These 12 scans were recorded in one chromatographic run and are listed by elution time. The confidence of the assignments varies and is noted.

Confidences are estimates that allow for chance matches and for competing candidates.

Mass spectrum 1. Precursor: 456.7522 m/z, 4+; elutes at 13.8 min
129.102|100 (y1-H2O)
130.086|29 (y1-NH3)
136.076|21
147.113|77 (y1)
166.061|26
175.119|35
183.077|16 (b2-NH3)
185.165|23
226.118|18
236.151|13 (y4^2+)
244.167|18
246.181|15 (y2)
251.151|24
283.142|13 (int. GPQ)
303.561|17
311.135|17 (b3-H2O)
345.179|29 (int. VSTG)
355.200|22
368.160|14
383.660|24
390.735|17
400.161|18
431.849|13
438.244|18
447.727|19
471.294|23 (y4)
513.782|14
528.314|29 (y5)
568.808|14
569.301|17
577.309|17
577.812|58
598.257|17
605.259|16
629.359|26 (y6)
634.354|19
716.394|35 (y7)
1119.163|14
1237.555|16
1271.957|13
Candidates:
- QAEPPKKETVSTGPQVK (high, 90%)
PTMs: none
Intensity explained: 44%

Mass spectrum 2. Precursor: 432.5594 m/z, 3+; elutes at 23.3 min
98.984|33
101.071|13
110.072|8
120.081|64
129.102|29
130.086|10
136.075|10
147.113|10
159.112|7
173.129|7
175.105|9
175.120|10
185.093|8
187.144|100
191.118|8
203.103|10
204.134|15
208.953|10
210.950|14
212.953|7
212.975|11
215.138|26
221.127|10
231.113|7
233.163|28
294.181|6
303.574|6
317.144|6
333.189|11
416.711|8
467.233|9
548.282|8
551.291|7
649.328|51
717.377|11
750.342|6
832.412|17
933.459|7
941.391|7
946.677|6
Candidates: not identified

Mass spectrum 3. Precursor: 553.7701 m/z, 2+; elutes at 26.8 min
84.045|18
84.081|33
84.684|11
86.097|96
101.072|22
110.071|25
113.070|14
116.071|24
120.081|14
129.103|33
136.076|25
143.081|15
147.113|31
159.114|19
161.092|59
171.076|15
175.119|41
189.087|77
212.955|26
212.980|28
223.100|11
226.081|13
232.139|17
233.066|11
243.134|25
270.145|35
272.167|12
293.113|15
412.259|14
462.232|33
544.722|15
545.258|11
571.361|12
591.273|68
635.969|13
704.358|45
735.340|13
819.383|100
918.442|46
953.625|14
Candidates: no confident match

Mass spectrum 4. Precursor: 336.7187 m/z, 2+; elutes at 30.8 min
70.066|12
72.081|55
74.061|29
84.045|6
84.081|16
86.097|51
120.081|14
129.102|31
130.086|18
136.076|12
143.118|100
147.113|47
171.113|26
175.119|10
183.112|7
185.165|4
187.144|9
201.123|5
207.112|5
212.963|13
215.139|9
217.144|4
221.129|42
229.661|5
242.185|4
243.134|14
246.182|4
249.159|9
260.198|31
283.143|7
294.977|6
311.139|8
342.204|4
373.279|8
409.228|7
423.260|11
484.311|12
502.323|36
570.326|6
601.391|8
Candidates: unidentified

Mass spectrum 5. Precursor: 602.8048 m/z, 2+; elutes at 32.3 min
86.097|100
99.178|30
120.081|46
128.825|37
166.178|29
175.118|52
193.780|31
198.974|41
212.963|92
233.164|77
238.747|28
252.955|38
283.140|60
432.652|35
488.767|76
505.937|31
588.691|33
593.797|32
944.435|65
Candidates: not identified

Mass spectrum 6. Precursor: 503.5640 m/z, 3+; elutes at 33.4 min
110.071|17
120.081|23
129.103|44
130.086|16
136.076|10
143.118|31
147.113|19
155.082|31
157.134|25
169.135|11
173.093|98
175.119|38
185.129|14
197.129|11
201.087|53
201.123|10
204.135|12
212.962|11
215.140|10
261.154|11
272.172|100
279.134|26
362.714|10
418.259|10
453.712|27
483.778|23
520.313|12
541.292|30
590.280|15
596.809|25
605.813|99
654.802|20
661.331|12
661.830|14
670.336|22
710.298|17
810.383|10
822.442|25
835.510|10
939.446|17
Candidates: unidentified

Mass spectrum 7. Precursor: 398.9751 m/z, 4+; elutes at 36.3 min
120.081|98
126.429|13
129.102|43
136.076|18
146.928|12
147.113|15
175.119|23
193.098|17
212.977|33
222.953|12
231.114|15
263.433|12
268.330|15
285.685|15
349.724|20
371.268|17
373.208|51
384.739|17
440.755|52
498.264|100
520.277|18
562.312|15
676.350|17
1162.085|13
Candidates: unknown

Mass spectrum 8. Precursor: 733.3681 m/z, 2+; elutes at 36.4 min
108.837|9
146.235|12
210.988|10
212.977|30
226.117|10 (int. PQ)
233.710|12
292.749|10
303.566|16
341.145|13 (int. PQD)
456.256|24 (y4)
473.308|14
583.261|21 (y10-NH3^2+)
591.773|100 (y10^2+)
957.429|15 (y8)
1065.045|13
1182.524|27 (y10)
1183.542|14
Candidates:
- LGLPQDQEEPSPR (high, 90%)
PTMs: none
Intensity explained: 60%

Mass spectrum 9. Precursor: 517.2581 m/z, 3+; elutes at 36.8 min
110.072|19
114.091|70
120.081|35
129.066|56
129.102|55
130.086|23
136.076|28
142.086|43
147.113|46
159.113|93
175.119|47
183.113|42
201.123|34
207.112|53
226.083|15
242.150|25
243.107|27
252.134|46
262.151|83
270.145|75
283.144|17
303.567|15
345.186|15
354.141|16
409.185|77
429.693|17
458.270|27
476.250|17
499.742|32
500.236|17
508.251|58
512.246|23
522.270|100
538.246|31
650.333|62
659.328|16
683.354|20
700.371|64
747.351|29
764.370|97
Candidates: no confident match

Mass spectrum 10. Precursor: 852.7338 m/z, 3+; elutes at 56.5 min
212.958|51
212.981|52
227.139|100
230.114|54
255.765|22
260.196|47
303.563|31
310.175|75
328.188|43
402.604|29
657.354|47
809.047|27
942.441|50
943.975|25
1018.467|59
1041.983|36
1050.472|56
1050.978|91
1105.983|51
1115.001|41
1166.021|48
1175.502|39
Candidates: unassigned

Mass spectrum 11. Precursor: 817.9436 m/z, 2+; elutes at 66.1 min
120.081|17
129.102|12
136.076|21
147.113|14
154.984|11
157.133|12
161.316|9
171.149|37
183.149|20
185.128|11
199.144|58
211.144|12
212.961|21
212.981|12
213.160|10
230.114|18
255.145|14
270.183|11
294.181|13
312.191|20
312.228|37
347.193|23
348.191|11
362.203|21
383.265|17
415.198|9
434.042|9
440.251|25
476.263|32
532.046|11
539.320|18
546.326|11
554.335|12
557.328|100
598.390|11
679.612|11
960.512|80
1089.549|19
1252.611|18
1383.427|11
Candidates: unknown

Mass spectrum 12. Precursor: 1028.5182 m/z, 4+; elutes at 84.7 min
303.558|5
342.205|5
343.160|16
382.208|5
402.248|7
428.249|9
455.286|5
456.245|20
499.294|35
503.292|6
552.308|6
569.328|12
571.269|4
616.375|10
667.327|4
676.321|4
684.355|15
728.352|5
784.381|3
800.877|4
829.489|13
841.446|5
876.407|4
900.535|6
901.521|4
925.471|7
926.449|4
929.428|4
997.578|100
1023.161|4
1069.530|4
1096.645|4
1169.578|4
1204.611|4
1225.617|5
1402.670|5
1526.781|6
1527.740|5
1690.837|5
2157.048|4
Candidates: not identified

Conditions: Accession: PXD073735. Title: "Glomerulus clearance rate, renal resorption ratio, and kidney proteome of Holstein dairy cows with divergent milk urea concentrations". The sample comes from Bos taurus. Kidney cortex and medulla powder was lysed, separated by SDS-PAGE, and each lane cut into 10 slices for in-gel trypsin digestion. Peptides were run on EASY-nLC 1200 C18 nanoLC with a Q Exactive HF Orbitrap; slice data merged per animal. The protease used was trypsin. Instrument for these spectra: Q Exactive HF.